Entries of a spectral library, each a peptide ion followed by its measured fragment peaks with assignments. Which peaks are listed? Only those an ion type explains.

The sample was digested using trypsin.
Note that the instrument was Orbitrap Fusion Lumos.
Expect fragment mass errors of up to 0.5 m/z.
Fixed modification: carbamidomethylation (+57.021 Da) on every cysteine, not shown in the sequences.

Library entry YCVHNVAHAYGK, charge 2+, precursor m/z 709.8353
• 204.2 1783 y2
• 296.3 484 a2
• 307.1 506 b2-17
• 324.1 3686 b2
• 367.2 3376 y3
• 423.2 1115 b3
• 438.3 3076 y4
• 491.4 4145 b8(2+)
• 499.0 4355 y9(2+)
• 527.0 6450 b9(2+)
• 532.2 1691 a4
• 548.4 2641 y10(2+)
• 560.3 2617 b4
• 575.3 3174 y5
• 608.4 1311 b10(2+)
• 628.5 5317 y11(2+)
• 637.0 3008 b11(2+)
• 646.2 5195 y6
• 656.3 1119 b5-18
• 674.3 2790 b5
• 701.1 4865 prec-18(2+)
• 745.5 3772 y7
• 773.4 3010 b6
• 844.4 4487 b7
• 859.5 7323 y8
• 953.5 1338 a8
• 981.5 3728 b8
• 996.5 9999 y9
• 1024.6 1111 a9
• 1052.5 4218 b9
• 1095.6 5732 y10
• 1215.6 2118 b10
• 1272.7 1176 b11
Confidence: 99%

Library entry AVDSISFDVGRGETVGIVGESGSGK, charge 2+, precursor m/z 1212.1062
• 204.2 889 y2
• 291.2 1139 y3
• 348.2 2020 y4
• 355.2 1244 b4-18
• 373.2 1756 b4
• 435.3 4087 y5
• 458.3 828 a5
• 468.3 876 b5-18
• 564.3 1152 y6
• 603.4 914 y7-18
• 621.3 8734 y7
• 702.4 859 b7-18 or y8-18
• 720.4 5742 y8 or b7
• 795.2 3130 y17(2+)
• 833.5 873 y9
• 835.5 1068 b8
• 890.6 5253 y10
• 926.0 790 y19(2+)
• 969.7 2544 y20(2+)
• 989.6 1378 y11
• 1060.8 860 y22-18(2+)
• 1069.9 5986 y22(2+)
• 1090.7 1703 y12
• 1119.7 765 a11
• 1127.3 2790 y23(2+)
• 1147.7 1896 b11
• 1176.9 732 y24(2+)
• 1203.4 7118 prec-18(2+)
• 1276.7 1313 y14
• 1305.7 989 a13
• 1333.7 2881 b13
• 1416.8 770 b14-18
• 1432.8 884 y15
• 1434.8 2297 b14
• 1472.8 1030 y16-17
• 1489.8 4841 y16
• 1533.8 5263 b15
• 1570.9 845 y17-18
• 1685.9 1108 b17-18 or y18-18
• 1703.9 9999 y18
• 1775.0 5180 a18
• 1802.9 8466 b18
• 1832.0 648 a19
• 1851.0 2272 y19
• 1860.0 2110 b19
• 1920.0 1147 y20-18
• 1938.0 5546 y20
• 1961.0 1584 a20
• 1989.0 4963 b20
Confidence: 99%

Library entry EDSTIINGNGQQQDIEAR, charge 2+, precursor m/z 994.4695
• 175.1 243 y1
• 227.1 203 b2-18
• 245.1 144 b2
• 246.2 734 y2
• 314.1 319 b3-18
• 358.2 240 y3-17
• 375.2 1046 y3
• 415.2 2026 b4-18
• 433.2 558 b4
• 471.3 162 y4-17
• 488.3 1173 y4
• 518.3 545 a5
• 528.3 1474 b5-18
• 546.3 731 b5
• 585.3 195 y5-18
• 603.4 851 y5
• 641.4 298 b6-18
• 713.4 373 y6-18
• 731.4 953 y6
• 841.5 171 y7-18
• 842.4 314 y7-17
• 859.5 1337 y7
• 970.5 284 y8-17
• 985.6 212 prec-18(2+)
• 987.6 641 y8
• 1027.5 251 y9-17
• 1044.6 2563 y9
• 1141.6 287 y10-17
• 1158.6 1426 y10
• 1198.7 721 y11-17
• 1215.7 5580 y11
• 1312.6 2566 y12-17
• 1329.7 9999 y12
• 1425.8 1865 y13-17
• 1442.8 8007 y13
• 1538.8 305 y14-17
• 1555.9 1016 y14
Confidence: 99%

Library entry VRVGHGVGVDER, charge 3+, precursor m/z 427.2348
• 175.1 563 y1
• 275.3 2756 b5(2+)
• 304.0 9999 b6(2+) or y2
• 353.4 1097 b7(2+)
• 381.7 1276 b8(2+)
• 395.3 213 b4-17
• 402.2 287 y3-17
• 412.3 916 b4
• 413.4 221 b4+i
• 421.5 998 prec-18(3+)
• 489.0 2173 b10(2+)
• 518.3 453 y4
• 521.4 800 a5
• 549.3 1454 b5
• 557.2 217 y5-18
• 558.3 298 y5-17
• 575.3 7050 y5
• 606.4 2634 b6
• 674.3 1505 y6
• 705.5 221 b7
• 731.4 2829 y7
• 762.5 381 b8
Confidence: 99%

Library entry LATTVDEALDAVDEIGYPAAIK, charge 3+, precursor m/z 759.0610
• 331.5 438 y3
• 369.4 407 b4-18
• 468.4 587 b5-18
• 486.5 616 b5
• 499.5 4184 y5
• 500.4 380 y5+i
• 573.5 856 a6
• 601.4 635 b6
• 662.5 2180 y6
• 712.5 932 b7-18
• 719.6 9999 y7
• 730.5 775 b7
• 783.5 1460 b8-18
• 801.5 1218 b8
• 832.6 3061 y8
• 833.5 372 y8+i
• 896.6 874 b9-18
• 914.5 820 b9
• 943.6 503 y9-18
• 961.6 1517 y9
• 1011.5 867 b10-18
• 1029.6 2688 b10
• 1058.6 366 y10-18
• 1076.6 5244 y10
• 1082.6 1523 b11-18
• 1100.6 1704 b11
• 1175.7 910 y11
• 1181.7 648 b12-18
• 1199.7 500 b12
• 1246.8 410 y12
• 1314.7 596 b13
• 1361.7 559 y13
• 1425.7 349 b14-18
• 1443.7 471 b14
Confidence: 99%